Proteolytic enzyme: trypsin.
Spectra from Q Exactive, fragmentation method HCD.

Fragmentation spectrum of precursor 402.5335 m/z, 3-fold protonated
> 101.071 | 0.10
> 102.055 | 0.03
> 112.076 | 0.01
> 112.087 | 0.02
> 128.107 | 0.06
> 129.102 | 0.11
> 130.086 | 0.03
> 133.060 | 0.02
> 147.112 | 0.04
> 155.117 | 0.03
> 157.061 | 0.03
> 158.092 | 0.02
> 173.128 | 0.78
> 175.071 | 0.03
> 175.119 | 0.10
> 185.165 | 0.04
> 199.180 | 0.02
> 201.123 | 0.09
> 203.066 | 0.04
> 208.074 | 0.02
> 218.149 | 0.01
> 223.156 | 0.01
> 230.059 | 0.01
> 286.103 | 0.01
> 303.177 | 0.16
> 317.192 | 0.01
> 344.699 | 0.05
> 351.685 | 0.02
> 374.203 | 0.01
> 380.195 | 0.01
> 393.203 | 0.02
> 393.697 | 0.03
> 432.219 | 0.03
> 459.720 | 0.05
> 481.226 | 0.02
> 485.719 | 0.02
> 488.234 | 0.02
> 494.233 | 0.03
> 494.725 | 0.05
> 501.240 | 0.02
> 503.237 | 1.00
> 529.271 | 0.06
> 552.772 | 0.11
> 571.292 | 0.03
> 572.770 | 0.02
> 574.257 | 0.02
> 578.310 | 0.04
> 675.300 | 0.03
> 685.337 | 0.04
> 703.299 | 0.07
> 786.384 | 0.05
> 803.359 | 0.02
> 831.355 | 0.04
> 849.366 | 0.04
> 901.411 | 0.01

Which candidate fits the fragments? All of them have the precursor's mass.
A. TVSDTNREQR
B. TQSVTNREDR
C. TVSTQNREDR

A (TVSDTNREQR). Matches among the b and y ions: 8 for A, 2 for B and 5 for C.

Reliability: firm
Identified fragments: 175.12 (y1), 303.18 (y2), 432.22 (y3), 351.69 (y5++), 459.72 (y7++), 503.24 (y8++), 552.77 (y9++), 201.12 (b2), 158.09 (y1-NH3), 571.29 (y4-NH3), 685.34 (y5-NH3), 786.38 (y6-NH3), 393.20 (y6-H2O++), 393.70 (y6-NH3++), 901.41 (y7-NH3), 494.23 (y8-H2O++), 494.73 (y8-NH3++), 173.13 (a2), 175.07 (SD-CO internal), 203.07 (SD internal), 501.24 (TNRE internal), 101.07 (imm(Q)), 102.06 (imm(E)), 112.09 (imm(R-NH3))